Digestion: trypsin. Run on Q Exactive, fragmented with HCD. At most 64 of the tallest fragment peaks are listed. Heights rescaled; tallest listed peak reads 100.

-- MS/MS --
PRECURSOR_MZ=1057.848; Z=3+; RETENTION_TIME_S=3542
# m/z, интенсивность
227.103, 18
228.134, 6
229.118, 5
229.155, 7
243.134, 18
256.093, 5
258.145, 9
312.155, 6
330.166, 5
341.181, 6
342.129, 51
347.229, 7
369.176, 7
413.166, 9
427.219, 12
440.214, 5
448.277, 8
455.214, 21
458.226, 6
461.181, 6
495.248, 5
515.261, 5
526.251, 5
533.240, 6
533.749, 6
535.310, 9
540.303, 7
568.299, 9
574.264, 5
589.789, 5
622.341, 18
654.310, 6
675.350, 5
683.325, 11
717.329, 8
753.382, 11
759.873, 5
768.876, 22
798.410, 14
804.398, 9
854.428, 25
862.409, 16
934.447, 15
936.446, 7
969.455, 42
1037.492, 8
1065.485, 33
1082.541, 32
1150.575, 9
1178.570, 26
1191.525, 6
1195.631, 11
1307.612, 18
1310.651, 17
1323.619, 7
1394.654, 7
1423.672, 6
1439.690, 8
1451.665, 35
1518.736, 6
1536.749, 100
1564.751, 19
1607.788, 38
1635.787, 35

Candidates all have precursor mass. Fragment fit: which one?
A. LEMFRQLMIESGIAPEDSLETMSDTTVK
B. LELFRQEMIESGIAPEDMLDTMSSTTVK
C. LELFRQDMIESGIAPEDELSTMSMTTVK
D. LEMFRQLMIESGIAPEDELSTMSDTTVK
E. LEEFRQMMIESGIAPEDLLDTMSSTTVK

The answer is E.

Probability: 99%
Annotation:
* 347.229 = y3
* 448.277 = y4
* 535.310 = y5
* 622.341 = y6
* 753.382 = y7
* 854.428 = y8
* 969.455 = y9
* 1082.541 = y10
* 1195.631 = y11
* 1310.651 = y12
* 1439.690 = y13
* 1536.749 = y14
* 768.876 = y14++
* 1607.788 = y15
* 804.398 = y15++
* 243.134 = b2
* 675.350 = b5
* 934.447 = b7
* 1065.485 = b8
* 1178.570 = b9
* 589.789 = b9++
* 1307.612 = b10
* 654.310 = b10++
* 1394.654 = b11
* 1451.665 = b12
* 1564.751 = b13
* 1635.787 = b14
* 229.155 = y2-NH3
* 1518.736 = y14-H2O
* 759.873 = y14-H2O++
* 717.329 = b12-H2O++
* 1037.492 = a8
* 1150.575 = a9
* 1423.672 = a12
* 227.103 = internal-PE
* 229.118 = internal-DL
* 258.145 = internal-SGI
* 312.155 = internal-IES-H2O
* 330.166 = internal-IES
* 342.129 = internal-PED
* 413.166 = internal-APED
* 455.214 = internal-PEDL
* 568.299 = internal-PEDLL
* 683.325 = internal-PEDLLD